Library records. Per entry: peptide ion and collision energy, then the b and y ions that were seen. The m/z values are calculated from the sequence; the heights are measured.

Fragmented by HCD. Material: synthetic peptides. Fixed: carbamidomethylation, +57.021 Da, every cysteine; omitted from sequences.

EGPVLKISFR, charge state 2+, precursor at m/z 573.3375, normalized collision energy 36
[763.482,100] (y6),
[650.398,98] (y5),
[522.303,57] (y4),
[409.219,26] (y3),
[480.305,24] (y8++),
[862.551,24] (y7),
[508.816,20] (y9++),
[175.119,15] (y1),
[284.124,8] (b3),
[959.604,8] (y8),
[383.193,5] (b4),
[187.071,4] (b2),
[382.245,4] (y6++),
[322.187,3] (y2),
[325.703,3] (y5++),
[431.779,3] (y7++),
[496.277,2] (b5),
[1016.625,2] (y9),
[737.456,1] (b7)

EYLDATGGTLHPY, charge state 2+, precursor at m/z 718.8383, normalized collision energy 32
[293.113,100] (b2),
[1031.479,71] (y10),
[744.367,68] (y7),
[845.415,66] (y8),
[279.134,57] (y2),
[916.452,46] (y9),
[416.193,42] (y3),
[1144.563,33] (y11),
[687.346,14] (y6),
[529.277,10] (y4),
[521.224,7] (b4),
[630.325,7] (y5),
[406.197,4] (b3),
[423.211,2] (y8++)

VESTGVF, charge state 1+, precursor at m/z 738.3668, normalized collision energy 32
[229.118,100] (b2),
[474.219,74] (b5),
[166.086,42] (y1),
[316.150,34] (b3),
[265.155,18] (y2),
[510.256,17] (y5),
[573.288,17] (b6)

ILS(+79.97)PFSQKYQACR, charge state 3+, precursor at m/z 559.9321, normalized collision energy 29
[642.811,100] (y10++),
[520.751,42] (y8++),
[594.285,37] (y9++),
[697.309,32] (y5),
[726.310,28] (y11++),
[534.245,26] (y4),
[227.175,23] (b2),
[1040.494,22] (y8),
[394.174,16] (b3),
[825.404,15] (y6),
[406.187,11] (y3),
[1187.563,8] (y9),
[782.853,6] (y12++),
[175.119,5] (y1),
[335.150,5] (y2),
[349.158,4] (y5++)

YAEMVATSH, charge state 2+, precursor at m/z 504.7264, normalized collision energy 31
[235.108,100] (b2),
[774.345,77] (y7),
[415.194,68] (y4),
[156.077,60] (y1),
[514.262,57] (y5),
[364.150,52] (b3),
[645.302,51] (y6),
[243.109,39] (y2),
[845.382,39] (y8),
[344.156,38] (y3),
[495.191,9] (b4),
[257.635,4] (y5++),
[594.259,2] (b5)

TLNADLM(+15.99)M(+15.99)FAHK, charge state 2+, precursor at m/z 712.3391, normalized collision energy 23
[605.273,100] (y10++),
[215.139,29] (b2),
[1209.539,29] (y10),
[1024.459,21] (y8),
[284.172,14] (y2),
[329.182,14] (b3),
[400.219,14] (b4),
[796.348,14] (y6),
[909.432,14] (y7),
[1095.496,14] (y9),
[147.113,7] (y1),
[515.246,7] (b5),
[661.815,7] (y11++)

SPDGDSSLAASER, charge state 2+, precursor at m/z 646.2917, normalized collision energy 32
[1107.491,100] (y11),
[602.776,93] (y12++),
[820.416,90] (y8),
[992.464,85] (y10),
[533.268,65] (y5),
[733.384,50] (y7),
[185.092,41] (b2),
[462.231,37] (y4),
[300.119,36] (b3),
[472.167,34] (b5),
[935.443,31] (y9),
[391.194,22] (y3),
[175.119,17] (y1),
[357.140,11] (b4),
[559.199,7] (b6),
[304.162,5] (y2),
[1117.464,5] (b12),
[759.316,3] (b8),
[830.353,2] (b9),
[901.390,2] (b10),
[1204.544,2] (y12)

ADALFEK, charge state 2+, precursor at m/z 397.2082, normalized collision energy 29
[607.345,100] (y5),
[423.224,83] (y3),
[187.071,67] (b2),
[722.372,60] (y6),
[147.113,45] (y1),
[276.155,39] (y2),
[536.308,37] (y4),
[258.108,22] (b3)

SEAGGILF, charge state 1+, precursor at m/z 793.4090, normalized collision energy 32
[402.162,100] (b5),
[515.246,62] (b6),
[279.170,41] (y2),
[217.082,33] (b2),
[288.119,28] (b3),
[345.140,10] (b4),
[166.086,7] (y1),
[628.330,7] (b7)

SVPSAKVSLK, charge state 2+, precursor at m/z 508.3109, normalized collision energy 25
[415.261,100] (y8++),
[829.514,22] (y8),
[187.108,8] (b2),
[732.461,2] (y7)

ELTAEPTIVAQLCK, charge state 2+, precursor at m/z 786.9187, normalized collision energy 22
[1029.576,100] (y9),
[544.261,27] (b5),
[243.134,18] (b2),
[665.855,15] (y12++),
[1158.619,15] (y10),
[515.292,12] (y9++),
[718.392,12] (y6),
[147.113,9] (y1),
[619.323,9] (y5),
[742.362,9] (b7),
[1229.656,9] (y11),
[307.143,6] (y2),
[344.182,6] (b3),
[415.219,6] (b4),
[420.228,6] (y3),
[548.286,6] (y4),
[579.813,6] (y10++),
[615.332,3] (y11++),
[722.397,3] (y13++)

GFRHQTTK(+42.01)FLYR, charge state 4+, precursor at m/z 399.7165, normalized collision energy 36
[338.182,100] (y2),
[451.266,58] (y3),
[175.119,54] (y1),
[498.257,28] (b4),
[598.335,24] (y4),
[313.662,21] (b5++),
[361.198,19] (b3),
[364.185,18] (b6++),
[626.316,16] (b5),
[828.411,14] (b7),
[414.709,12] (b7++),
[249.632,3] (b4++),
[499.762,3] (b8++),
[727.363,3] (b6),
[970.536,3] (y7)

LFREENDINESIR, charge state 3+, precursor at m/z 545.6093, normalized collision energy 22
[618.321,100] (y5),
[904.416,51] (b7),
[452.712,44] (b7++),
[504.278,18] (y4),
[509.254,15] (b8++),
[375.235,12] (y3),
[1017.500,8] (b8),
[309.664,7] (y5++),
[731.405,7] (y6),
[366.206,5] (y6++),
[566.275,5] (b9++),
[687.834,5] (y11++),
[761.368,5] (y12++),
[630.796,4] (b10++),
[789.389,3] (b6),
[175.119,2] (y1),
[261.160,2] (b2),
[288.203,2] (y2),
[395.198,2] (b6++),
[675.346,2] (b5),
[846.432,2] (y7)